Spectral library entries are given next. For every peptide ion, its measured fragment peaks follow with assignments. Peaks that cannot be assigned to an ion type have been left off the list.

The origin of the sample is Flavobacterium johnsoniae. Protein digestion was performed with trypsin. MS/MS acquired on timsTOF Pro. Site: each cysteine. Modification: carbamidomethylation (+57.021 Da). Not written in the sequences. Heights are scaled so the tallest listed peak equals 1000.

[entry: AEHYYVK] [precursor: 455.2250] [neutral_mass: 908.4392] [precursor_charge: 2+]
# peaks
709.3610 / 1000 = y5
664.2730 / 618 = b5
646.2690 / 89 = b5-H2O
636.2780 / 101 = a5
593.2360 / 210 = internal-EHYY
572.3090 / 726 = y4
563.2590 / 206 = internal-HYYV
501.2090 / 681 = b4
473.2140 / 188 = a4
464.1920 / 364 = internal-HYY
410.7030 / 55 = y6-H2O++
409.2420 / 325 = y3
338.1440 / 386 = b3
246.1800 / 102 = y2
Match confidence: 95%

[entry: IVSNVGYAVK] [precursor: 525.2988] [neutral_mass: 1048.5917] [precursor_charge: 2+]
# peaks
936.5110 / 151 = y9
837.4460 / 1000 = y8
820.4230 / 17 = y8-NH3
804.4370 / 15 = b8
750.4110 / 75 = y7
636.3630 / 79 = y6
537.3040 / 217 = y5
516.2960 / 59 = precursor-H2O++
317.2180 / 35 = y3
213.1630 / 14 = b2
Match confidence: 90%

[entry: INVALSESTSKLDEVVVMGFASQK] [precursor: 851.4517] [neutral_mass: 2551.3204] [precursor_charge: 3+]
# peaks
2155.1101 / 341 = y20
2024.9850 / 291 = y19-NH3
1163.1040 / 182 = y22++
1113.5830 / 134 = y21++
898.4540 / 74 = b9-NH3
892.9850 / 142 = b17++
867.4360 / 1000 = y8
775.9110 / 79 = y14++
768.3750 / 683 = y7
744.3840 / 235 = b14++
727.4000 / 102 = b7
709.3840 / 106 = b7-H2O
637.3300 / 980 = y6
620.3000 / 193 = y6-NH3
598.3440 / 92 = b6
589.3030 / 173 = y11-NH3++
580.3130 / 164 = y5
511.3200 / 144 = b5
433.2490 / 106 = y4
398.2390 / 280 = b4
362.2020 / 117 = y3
327.1990 / 239 = b3
Match confidence: 99%